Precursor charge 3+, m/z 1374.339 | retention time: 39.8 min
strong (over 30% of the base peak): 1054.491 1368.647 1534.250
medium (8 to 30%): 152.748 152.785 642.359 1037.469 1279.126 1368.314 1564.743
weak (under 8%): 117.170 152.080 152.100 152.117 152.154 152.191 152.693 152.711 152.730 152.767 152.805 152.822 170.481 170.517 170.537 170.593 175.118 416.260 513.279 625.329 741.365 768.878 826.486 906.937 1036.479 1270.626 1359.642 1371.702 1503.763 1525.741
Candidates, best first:
1. QRVENNPTDPQTRFELGQALFDC[+71.0371]GNYTEAIPELQR - 35%
Neutral mass: 4119.995 Da
Explained peaks: 175.12 [y1]; 416.26 [y3]; 513.28 [b4]; 625.33 [y5-NH3]; 642.36 [y5]; 741.37 [b6]; 768.88 [b13^2+]; 826.49 [y7]; 906.94 [b15^2+]; 1036.48 [b9-H2O]; 1037.47 [b9-NH3]; 1054.49 [b9]; 1270.63 [b22-NH3^2+]; 1279.13 [b22^2+]; 1368.31 [p-H2O^3+]; 1368.65 [p-NH3^3+]; 1525.74 [y26-NH3^2+]; 1534.25 [y26^2+]; 1564.74 [y13]

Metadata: Sampled organism(s): Akkermansia muciniphila ATCC BAA-835. Sample details: strain: MucT (ATCC BAA-835); material: cells; medium: basal medium; treatment: vehicle control; time: 12 h. The protease here was trypsin. The measurements used Orbitrap Exploris 480 as the mass spectrometer and HCD for fragmentation.